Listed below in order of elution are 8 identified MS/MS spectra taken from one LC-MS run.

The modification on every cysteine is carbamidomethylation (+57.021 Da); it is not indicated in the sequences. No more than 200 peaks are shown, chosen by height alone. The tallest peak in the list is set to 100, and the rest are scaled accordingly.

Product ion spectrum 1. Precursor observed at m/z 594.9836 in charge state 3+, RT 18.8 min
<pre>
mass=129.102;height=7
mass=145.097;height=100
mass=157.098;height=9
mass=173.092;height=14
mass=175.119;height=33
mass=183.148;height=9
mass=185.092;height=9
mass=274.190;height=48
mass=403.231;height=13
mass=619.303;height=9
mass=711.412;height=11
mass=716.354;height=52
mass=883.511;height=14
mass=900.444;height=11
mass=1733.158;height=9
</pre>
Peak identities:
175.119 y1+
274.190 y2+
403.231 y3+
619.303 y5+
716.354 y6+
900.444 y8+
173.092 b2+
883.511 b8+
145.097 a2+
157.098 internal-PS-CO
185.092 internal-PS
711.412 internal-PLRSEK
Peptide: TAPLRSEKPSPTDEVR
Match probability: 90%
Competing matches: -
Error: +1.0 ppm
Neutral mass: 1781.929 Da

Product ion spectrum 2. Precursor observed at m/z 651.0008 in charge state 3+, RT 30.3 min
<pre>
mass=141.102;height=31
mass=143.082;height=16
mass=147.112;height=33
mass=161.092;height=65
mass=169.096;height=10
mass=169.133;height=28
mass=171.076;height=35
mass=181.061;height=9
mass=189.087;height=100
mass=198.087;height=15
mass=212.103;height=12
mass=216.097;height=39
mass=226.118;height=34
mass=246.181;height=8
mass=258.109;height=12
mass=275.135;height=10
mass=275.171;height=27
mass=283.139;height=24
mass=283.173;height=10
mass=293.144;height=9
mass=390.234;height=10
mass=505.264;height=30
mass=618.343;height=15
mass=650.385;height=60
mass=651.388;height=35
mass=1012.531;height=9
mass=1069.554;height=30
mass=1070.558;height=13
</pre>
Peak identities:
147.112 y1+
275.171 y3+
505.264 y5+
618.343 y6+
1012.531 y10+
1069.554 y11+
189.087 b2+
171.076 b2-H2O+
258.109 b3-H2O+
161.092 a2+
141.102 internal-PA-CO
169.096 internal-PA
198.087 internal-SQ-H2O
212.103 internal-GGP
216.097 internal-SQ
226.118 internal-QP
283.139 internal-PAGG
1070.558 y11+ 13C
Peptide: STSQPAGGPVGGTHVITEGAK
Match probability: 90%
Competing matches: -
Error: -0.0 ppm
Neutral mass: 1949.981 Da

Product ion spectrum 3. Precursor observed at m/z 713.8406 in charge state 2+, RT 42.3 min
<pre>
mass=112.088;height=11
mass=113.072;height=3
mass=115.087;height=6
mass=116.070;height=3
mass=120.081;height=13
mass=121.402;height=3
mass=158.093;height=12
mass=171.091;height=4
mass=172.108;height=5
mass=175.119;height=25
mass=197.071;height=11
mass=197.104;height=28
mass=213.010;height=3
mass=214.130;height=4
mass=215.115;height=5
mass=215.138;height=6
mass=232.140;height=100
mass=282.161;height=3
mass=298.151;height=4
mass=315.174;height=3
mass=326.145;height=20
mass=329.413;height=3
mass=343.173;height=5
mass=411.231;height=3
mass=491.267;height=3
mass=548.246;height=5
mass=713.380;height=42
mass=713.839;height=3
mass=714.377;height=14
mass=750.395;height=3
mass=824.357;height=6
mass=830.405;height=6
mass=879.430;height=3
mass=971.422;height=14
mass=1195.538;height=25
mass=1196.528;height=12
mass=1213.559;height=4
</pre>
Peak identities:
175.119 y1+
232.140 y2+
548.246 y5+
824.357 y7+
971.422 y8+
1213.559 y10+
214.130 b2+
343.173 b3+
750.395 b6+
879.430 b7+
1195.538 b10+
158.093 y1-NH3+
215.115 y2-NH3+
197.104 b2-NH3+
326.145 b3-NH3+
315.174 a3+
713.839 precursor++
112.088 R-NH3 immonium
120.081 F immonium
Peptide: GREIFFENSDGR
Match probability: 99%
Competing matches: -
Error: +2.1 ppm
Neutral mass: 1425.667 Da

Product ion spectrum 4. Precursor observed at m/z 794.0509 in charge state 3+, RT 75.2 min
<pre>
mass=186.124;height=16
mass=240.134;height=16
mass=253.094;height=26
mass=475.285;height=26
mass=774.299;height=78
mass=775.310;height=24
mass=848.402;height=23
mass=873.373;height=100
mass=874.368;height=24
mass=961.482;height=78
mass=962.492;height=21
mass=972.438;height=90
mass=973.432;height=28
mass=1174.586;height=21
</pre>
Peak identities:
475.285 y4+
848.402 y7+
961.482 y8+
1174.586 y10+
253.094 b2+
774.299 b7+
873.373 b8+
972.438 b9+
874.368 b8+ 13C
962.492 y8+ 13C
Peptide: HDGTSFEVVYANVLEEDEKAK
Match probability: 90%
Competing matches: -
Error: +3.3 ppm
Neutral mass: 2379.131 Da

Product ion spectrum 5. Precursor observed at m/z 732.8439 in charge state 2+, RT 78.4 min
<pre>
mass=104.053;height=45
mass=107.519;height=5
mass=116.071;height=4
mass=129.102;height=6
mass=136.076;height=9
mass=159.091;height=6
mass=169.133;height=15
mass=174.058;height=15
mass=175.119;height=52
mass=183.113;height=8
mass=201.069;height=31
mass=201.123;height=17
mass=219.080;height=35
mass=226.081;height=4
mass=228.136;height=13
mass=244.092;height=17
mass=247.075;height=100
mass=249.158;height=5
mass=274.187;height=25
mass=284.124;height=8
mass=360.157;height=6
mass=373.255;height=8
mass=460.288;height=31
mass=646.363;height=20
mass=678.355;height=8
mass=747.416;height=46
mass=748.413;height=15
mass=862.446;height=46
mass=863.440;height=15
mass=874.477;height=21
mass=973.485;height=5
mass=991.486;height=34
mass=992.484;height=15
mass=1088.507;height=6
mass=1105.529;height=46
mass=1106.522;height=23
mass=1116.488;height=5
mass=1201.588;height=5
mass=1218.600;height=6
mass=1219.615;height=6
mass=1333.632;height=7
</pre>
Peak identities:
175.119 y1+
274.187 y2+
373.255 y3+
460.288 y4+
646.363 y5+
747.416 y6+
862.446 y7+
991.486 y8+
1105.529 y9+
1218.600 y10+
1333.632 y11+
247.075 b2+
360.157 b3+
973.485 y8-H2O+
1088.507 y9-NH3+
1201.588 y10-NH3+
219.080 a2+
226.081 internal-NE-H2O
228.136 internal-LN
244.092 internal-NE
104.053 M immonium
159.091 W immonium
748.413 y6+ 13C
992.484 y8+ 13C
Peptide: MDLNEDTWSVVR
Match probability: 99%
Competing matches: -
Error: +1.2 ppm
Neutral mass: 1463.673 Da

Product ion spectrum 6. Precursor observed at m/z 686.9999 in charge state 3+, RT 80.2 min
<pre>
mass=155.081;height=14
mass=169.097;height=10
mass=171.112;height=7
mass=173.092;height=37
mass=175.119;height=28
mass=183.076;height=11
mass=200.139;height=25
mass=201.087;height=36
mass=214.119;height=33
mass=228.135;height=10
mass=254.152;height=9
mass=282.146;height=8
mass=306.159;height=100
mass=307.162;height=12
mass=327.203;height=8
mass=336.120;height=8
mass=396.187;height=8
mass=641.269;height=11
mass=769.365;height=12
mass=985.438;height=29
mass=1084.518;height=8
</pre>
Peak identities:
175.119 y1+
306.159 y2+
641.269 y5+
769.365 y6+
985.438 y8+
201.087 b2+
183.076 b2-H2O+
282.146 b3-H2O+
396.187 b4-H2O+
173.092 a2+
171.112 internal-AV
200.139 internal-NL-CO
214.119 internal-VN
228.135 internal-NL
327.203 internal-VNL
336.120 internal-GDY
307.162 y2+ 13C
Peptide: EAVNLLGDYVTDKGYDMR
Match probability: 90%
Competing matches: -
Error: +2.5 ppm
Neutral mass: 2057.978 Da

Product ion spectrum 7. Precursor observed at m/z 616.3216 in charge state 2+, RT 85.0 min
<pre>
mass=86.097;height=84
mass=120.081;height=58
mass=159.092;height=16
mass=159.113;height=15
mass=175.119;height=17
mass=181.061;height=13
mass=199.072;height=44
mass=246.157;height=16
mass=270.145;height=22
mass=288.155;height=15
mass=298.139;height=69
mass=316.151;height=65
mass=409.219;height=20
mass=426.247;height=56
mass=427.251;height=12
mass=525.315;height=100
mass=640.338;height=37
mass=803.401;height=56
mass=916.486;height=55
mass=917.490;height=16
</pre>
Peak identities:
175.119 y1+
426.247 y4+
525.315 y5+
640.338 y6+
803.401 y7+
916.486 y8+
316.151 b3+
409.219 y4-NH3+
199.072 b2-H2O+
298.139 b3-H2O+
288.155 a3+
86.097 L/I immonium
427.251 y4+ 13C
917.490 y8+ 13C
Peptide: [Acetyl]-SSVLYDVPGPR
Match probability: 99%
Competing matches: -
Error: +3.4 ppm
Neutral mass: 1230.629 Da

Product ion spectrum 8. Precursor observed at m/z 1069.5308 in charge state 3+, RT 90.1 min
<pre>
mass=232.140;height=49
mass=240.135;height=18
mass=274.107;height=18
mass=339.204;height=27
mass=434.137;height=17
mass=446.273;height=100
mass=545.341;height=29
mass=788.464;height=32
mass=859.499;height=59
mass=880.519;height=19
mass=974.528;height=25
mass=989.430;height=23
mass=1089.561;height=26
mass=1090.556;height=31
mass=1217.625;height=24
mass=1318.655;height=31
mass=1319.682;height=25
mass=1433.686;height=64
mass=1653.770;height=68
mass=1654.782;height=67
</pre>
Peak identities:
232.140 y2+
446.273 y4+
545.341 y5+
788.464 y8+
859.499 y9+
974.528 y10+
1089.561 y11+
1217.625 y12+
1318.655 y13+
1433.686 y14+
1653.770 y16+
274.107 b3+
434.137 b4+
989.430 b10+
339.204 internal-PIQ
1090.556 y11+ 13C
1654.782 y16+ 13C
Peptide: SDACVAAGKEPIQLLGYDTQDDATAAVTLGR
Match probability: 90%
Competing matches: -
Error: +4.5 ppm
Neutral mass: 3205.571 Da

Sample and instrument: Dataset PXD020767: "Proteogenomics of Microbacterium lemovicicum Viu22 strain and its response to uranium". The sample under study is from Microbacterium sp. LEw-1055. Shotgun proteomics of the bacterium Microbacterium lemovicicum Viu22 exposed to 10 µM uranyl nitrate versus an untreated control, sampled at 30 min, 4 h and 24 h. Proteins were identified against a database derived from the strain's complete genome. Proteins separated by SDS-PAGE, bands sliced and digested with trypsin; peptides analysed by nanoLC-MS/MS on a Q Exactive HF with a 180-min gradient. Recorded for this sample: strain: Viu22. Digestion: trypsin. Recorded on Q Exactive HF.